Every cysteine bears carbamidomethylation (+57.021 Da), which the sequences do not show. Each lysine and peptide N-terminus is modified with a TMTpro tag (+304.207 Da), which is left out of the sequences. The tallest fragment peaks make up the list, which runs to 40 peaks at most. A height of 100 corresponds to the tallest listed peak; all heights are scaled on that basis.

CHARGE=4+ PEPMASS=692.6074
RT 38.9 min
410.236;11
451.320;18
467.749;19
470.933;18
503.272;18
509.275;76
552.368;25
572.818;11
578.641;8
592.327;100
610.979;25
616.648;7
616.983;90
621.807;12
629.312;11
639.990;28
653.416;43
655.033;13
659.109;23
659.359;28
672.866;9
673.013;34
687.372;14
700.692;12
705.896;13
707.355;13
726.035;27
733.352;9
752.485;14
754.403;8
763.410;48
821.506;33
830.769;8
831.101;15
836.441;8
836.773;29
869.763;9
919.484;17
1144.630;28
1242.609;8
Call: TADDRKDDHADS[Phospho]VTTK
Chance of being right: 99%
Protein's organism: Plasmodium falciparum | Measured neutral mass: 2766.400 Da | Stretches of unproven order: T1-D3, R5-D7, H9-A10
Peak assignments:
451.32 y1
470.93 b7+++
509.28 b8+++
552.37 y2
572.82 y8-H3PO4++
578.64 b10+++
592.33 b3
616.98 b11+++
621.81 y8++
653.42 y3
705.90 b7++
707.36 b4
726.04 y13+++
752.49 y4
754.40 b8-H2O++
763.41 b8++
821.51 y5-H3PO4
919.48 y5
1144.63 y8-H3PO4
1242.61 y8

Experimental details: Sample: Plasmodium falciparum 3D7. The peptides result from digestion with trypsin. Fragmentation: CID; instrument: Orbitrap Eclipse.